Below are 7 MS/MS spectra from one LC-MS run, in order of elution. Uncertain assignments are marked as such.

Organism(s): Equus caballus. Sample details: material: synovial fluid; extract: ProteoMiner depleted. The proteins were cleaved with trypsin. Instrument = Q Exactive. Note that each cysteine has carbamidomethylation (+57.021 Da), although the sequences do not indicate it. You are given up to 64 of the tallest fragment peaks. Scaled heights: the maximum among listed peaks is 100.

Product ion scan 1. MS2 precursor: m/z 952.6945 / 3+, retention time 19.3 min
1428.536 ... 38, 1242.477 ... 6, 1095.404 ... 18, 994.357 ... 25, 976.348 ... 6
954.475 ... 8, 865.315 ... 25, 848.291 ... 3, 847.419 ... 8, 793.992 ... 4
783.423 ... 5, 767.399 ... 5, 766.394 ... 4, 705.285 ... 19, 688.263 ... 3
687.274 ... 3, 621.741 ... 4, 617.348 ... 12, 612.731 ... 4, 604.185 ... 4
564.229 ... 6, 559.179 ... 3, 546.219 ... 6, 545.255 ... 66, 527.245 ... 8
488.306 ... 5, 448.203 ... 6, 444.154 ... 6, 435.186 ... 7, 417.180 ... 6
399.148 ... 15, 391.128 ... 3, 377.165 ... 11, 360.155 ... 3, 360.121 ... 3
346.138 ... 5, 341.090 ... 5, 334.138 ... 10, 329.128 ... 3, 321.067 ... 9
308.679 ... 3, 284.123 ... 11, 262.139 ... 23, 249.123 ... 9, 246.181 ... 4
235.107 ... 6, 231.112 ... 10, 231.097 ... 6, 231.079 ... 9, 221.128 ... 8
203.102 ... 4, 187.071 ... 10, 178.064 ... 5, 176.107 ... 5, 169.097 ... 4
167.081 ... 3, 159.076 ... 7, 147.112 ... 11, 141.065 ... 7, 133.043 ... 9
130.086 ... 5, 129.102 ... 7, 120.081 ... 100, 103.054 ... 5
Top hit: unassigned

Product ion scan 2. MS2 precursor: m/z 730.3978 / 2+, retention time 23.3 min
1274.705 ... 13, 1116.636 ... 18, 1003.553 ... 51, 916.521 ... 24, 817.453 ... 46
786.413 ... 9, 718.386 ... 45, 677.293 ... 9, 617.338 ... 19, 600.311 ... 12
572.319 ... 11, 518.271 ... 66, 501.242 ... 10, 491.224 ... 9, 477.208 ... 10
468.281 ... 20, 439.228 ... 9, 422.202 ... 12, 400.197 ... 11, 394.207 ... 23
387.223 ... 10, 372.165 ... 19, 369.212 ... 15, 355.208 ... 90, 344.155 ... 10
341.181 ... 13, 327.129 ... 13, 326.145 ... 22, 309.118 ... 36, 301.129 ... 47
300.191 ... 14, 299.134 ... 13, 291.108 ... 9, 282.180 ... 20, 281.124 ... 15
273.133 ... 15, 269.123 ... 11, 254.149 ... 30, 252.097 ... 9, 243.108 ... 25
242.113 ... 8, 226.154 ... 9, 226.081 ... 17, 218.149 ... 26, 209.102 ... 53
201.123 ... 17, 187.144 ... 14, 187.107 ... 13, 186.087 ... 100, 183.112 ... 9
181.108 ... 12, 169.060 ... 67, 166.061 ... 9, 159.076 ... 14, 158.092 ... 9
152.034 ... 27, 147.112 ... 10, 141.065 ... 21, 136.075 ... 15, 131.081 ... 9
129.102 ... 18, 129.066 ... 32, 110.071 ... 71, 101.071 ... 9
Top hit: GQGTLSVVTVYHAK (99%)
Elemental formula: C65H106N18O20; Calculated monoisotopic mass: 1458.7831 Da; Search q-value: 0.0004
What each peak is: 186.09 [b2] | 355.21 [y3] | 110.07 [immonium H] | 169.06 [b2-NH3] | 518.27 [y4] | 209.10 [int. HA] | 1003.55 [y9] | 301.13 [int. YH] | 817.45 [y7] | 718.39 [y6] | 218.15 [y2] | 243.11 [b3] | 916.52 [y8] | 326.15 [b4-H2O] | 141.07 [int. GT-H2O] | 282.18 [int. LSV-H2O] | 617.34 [y5] | 372.17 [int. YHA] | 1116.64 [y10] | 129.10 [y1-H2O] | 201.12 [y2-NH3] | 226.08 [b3-NH3] | 273.13 [int. YH-CO] | 136.08 [immonium Y] | 300.19 [int. LSV] | 159.08 [int. GT] | 1274.71 [y12] | 187.11 [int. SV] | 327.13 [b4-NH3] | 181.11 [int. HA-CO] | 600.31 [y5-NH3] | 400.20 [int. VYH] | 501.24 [y4-NH3] | 344.16 [b4] | 387.22 [int. SVVT] | 147.11 [y1] | 439.23 [b5-H2O] | 101.07 [immonium Q] | 158.09 [a2] | 131.08 [int. GT-CO]

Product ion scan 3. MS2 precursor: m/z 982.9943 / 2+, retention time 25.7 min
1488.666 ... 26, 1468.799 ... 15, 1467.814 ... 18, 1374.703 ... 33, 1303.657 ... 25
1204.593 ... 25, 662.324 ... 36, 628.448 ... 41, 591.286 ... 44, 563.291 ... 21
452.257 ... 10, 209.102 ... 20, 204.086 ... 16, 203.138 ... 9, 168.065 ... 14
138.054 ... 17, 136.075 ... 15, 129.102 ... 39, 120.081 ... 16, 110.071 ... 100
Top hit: [-17.0265]-QLTQHAVEGDCDVRLLK (90%)
Elemental formula: C83H137N25O28S; Calculated monoisotopic mass: 1963.9786 Da; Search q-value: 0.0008
What each peak is: 110.07 [immonium H] | 591.29 [b5] | 628.45 [y5] | 129.10 [y1-H2O] | 662.32 [b6] | 1374.70 [y12] | 1204.59 [y10] | 1303.66 [y11] | 563.29 [a5] | 209.10 [int. HA]

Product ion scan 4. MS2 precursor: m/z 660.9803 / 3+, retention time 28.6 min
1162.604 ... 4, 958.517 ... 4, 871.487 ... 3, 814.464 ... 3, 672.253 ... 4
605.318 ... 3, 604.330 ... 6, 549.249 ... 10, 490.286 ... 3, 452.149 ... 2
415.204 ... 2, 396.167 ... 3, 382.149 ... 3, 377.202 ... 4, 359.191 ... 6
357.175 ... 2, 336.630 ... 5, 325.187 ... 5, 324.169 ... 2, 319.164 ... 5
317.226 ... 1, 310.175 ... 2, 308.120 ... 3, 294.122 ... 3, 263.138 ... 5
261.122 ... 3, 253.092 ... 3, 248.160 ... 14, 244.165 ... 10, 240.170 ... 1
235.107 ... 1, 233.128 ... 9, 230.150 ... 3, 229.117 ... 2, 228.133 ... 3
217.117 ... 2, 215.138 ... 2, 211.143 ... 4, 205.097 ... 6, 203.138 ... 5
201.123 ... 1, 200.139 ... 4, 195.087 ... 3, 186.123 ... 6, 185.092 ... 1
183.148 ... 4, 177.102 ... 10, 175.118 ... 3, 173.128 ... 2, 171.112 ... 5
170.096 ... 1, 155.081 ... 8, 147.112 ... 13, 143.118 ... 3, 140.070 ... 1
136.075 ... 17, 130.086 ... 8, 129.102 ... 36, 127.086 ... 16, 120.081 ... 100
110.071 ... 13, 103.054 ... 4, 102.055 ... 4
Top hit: FGPYCGHGFSGPLNIETK (99%)
Elemental formula: C90H129N23O26S; Calculated monoisotopic mass: 1979.9200 Da; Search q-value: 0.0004
What each peak is: 120.08 [immonium F] | 129.10 [y1-H2O] | 136.08 [immonium Y] | 127.09 [int. GP-CO] | 248.16 [y2] | 147.11 [y1] | 110.07 [immonium H] | 177.10 [a2] | 233.13 [int. PY-CO] | 155.08 [int. GP] | 130.09 [y1-NH3] | 205.10 [b2] | 359.19 [y3-H2O] | 604.33 [y5] | 325.19 [int. PLN] | 183.15 [int. PL-CO] | 377.20 [y3] | 958.52 [y9] | 672.25 [int. PYCGHG] | 211.14 [int. PL] | 102.06 [immonium E] | 1162.60 [y11] | 200.14 [int. LN-CO] | 490.29 [y4] | 871.49 [y8] | 814.46 [y7] | 261.12 [int. PY] | 195.09 [int. GH] | 228.13 [int. LN] | 230.15 [y2-H2O] | 357.18 [int. NIE] | 235.11 [int. FS]

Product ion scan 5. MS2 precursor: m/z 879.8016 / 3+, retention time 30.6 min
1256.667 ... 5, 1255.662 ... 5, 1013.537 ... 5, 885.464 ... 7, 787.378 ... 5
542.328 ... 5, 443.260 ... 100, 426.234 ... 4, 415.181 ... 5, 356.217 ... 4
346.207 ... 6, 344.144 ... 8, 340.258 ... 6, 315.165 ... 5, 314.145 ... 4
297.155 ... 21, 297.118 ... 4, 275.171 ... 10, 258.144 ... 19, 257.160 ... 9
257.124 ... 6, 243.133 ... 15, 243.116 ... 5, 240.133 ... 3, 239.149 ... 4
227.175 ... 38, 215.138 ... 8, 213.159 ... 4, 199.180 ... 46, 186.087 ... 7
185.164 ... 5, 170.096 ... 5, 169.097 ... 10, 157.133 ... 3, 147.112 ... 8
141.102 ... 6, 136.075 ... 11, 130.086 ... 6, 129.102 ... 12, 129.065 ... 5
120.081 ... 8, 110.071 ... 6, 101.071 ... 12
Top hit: LLIEMEQRLEQGQAIDDLVPAQK (90%)
Elemental formula: C114H193N31O38S; Calculated monoisotopic mass: 2636.3844 Da; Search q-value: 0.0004
What each peak is: 443.26 [y4] | 199.18 [a2] | 227.18 [b2] | 297.16 [int. PAQ] | 258.14 [y2-NH3] | 243.13 [int. IE] | 129.10 [y1-H2O] | 101.07 [immonium Q] | 275.17 [y2] | 169.10 [int. PA] | 257.16 [y2-H2O] | 215.14 [int. IE-CO] | 344.14 [int. IDD] | 147.11 [y1] | 186.09 [int. QG] | 885.46 [y8] | 141.10 [int. PA-CO] | 346.21 [y3] | 257.12 [int. GQA] | 340.26 [b3] | 130.09 [y1-NH3] | 542.33 [y5] | 1256.67 [b10 13C] | 185.16 [int. LV-CO] | 1255.66 [b10] | 1013.54 [b8] | 415.18 [int. AIDD] | 356.22 [int. LIE] | 426.23 [y4-NH3] | 213.16 [int. LV] | 314.15 [int. QGQ]

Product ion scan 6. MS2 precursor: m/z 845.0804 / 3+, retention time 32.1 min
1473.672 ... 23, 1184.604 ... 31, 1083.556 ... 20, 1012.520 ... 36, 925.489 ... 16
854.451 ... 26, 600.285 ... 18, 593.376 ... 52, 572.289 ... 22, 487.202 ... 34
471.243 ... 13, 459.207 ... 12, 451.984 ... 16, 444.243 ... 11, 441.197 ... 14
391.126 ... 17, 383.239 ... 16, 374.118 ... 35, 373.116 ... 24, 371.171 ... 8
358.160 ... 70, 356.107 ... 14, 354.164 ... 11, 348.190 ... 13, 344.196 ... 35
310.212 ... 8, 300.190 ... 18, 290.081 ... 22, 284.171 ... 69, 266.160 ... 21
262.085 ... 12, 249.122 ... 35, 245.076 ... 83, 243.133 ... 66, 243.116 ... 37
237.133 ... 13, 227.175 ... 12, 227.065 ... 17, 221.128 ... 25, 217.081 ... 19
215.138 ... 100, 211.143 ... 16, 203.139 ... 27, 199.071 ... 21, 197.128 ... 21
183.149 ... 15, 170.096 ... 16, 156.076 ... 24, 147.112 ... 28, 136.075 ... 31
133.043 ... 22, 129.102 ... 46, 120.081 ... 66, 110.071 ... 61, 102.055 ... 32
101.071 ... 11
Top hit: IEDELITFVCETASATCPLVHK (99%)
Elemental formula: C110H177N27O37S2; Calculated monoisotopic mass: 2532.2240 Da; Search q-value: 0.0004
What each peak is: 215.14 [a2] | 245.08 [int. ED] | 358.16 [b3] | 284.17 [y2] | 243.13 [b2] | 120.08 [immonium F] | 110.07 [immonium H] | 593.38 [y5] | 129.10 [y1-H2O] | 1012.52 [y9] | 249.12 [int. TF] | 374.12 [int. EDE] | 487.20 [b4] | 102.06 [immonium E] | 1184.60 [y11] | 147.11 [y1] | 854.45 [y7] | 221.13 [int. TF-CO] | 373.12 [int. CET-H2O] | 1473.67 [y13] | 133.04 [immonium C(cam)] | 290.08 [int. CE] | 572.29 [a5] | 266.16 [y2-H2O] | 1083.56 [y10] | 217.08 [int. ED-CO] | 600.29 [b5] | 391.13 [int. CET] | 227.07 [int. ED-H2O] | 211.14 [int. PL] | 925.49 [y8] | 383.24 [y3] | 183.15 [int. PL-CO] | 356.11 [int. EDE-H2O] | 348.19 [int. TFV] | 237.13 [int. VH] | 471.24 [int. DELI] | 262.09 [int. TC] | 227.18 [int. LI] | 459.21 [a4] | 371.17 [int. CPL] | 310.21 [int. PLV]

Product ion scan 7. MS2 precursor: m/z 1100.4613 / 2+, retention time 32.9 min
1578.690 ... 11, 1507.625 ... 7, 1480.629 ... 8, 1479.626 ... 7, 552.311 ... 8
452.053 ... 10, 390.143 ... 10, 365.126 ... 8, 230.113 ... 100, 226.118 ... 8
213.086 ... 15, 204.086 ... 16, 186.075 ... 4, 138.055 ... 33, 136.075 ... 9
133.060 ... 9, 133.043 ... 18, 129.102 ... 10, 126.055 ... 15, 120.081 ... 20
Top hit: [-17.0265]-QCRDLGSFSENMVVFGCPN (60%)
What each peak is: 230.11 [y2] | 120.08 [immonium F] | 133.04 [immonium C(cam)] | 213.09 [y2-NH3] | 390.14 [y3] | 133.06 [y1] | 365.13 [int. FGC] | 1507.63 [b13]